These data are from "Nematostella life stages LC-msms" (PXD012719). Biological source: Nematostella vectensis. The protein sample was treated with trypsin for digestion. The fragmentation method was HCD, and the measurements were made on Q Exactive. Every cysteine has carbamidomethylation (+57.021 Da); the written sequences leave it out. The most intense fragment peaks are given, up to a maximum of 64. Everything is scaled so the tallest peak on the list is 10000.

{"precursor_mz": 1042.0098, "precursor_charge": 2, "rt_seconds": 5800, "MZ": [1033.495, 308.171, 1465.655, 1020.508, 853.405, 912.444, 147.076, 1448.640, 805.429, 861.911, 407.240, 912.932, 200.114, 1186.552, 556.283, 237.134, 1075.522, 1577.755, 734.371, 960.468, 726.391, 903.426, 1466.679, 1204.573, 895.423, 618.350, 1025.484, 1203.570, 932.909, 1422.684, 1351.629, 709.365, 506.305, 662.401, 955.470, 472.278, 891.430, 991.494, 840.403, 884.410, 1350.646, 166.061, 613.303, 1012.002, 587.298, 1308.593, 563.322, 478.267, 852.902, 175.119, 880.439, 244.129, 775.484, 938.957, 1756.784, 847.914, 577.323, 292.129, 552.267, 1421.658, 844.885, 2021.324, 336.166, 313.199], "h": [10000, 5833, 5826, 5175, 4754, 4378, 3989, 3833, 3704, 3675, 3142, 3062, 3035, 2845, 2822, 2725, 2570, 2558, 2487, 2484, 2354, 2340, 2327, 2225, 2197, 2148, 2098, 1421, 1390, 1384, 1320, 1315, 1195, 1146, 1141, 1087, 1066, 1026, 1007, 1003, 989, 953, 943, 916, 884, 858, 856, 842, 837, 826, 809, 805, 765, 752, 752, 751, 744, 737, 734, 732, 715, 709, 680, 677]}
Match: [+43.0058]-RLGGEGLGEYQFDKETLQ (confidence 70%)
Annotation: y_1 at 147.076; b_1 at 200.114; internal-DK at 244.129; internal-YQ at 292.129; b_2 at 313.199; internal-KETL at 472.278; b_5 at 556.283; b_6 at 613.303; y_5 at 618.350; b_7-NH3 at 709.365; b_7 at 726.391; b_15-H2O²⁺ at 852.902; b_15-NH3²⁺ at 853.405; b_15²⁺ at 861.911; y_7 at 880.439; b_9-NH3 at 895.423; b_16-H2O²⁺ at 903.426; b_9 at 912.444; b_17-NH3²⁺ at 960.468; prec-NH3²⁺ at 1033.495; b_10 at 1075.522; b_11-NH3 at 1186.552; b_11 at 1203.570; b_12 at 1350.646; b_13-NH3 at 1448.640; b_13 at 1465.655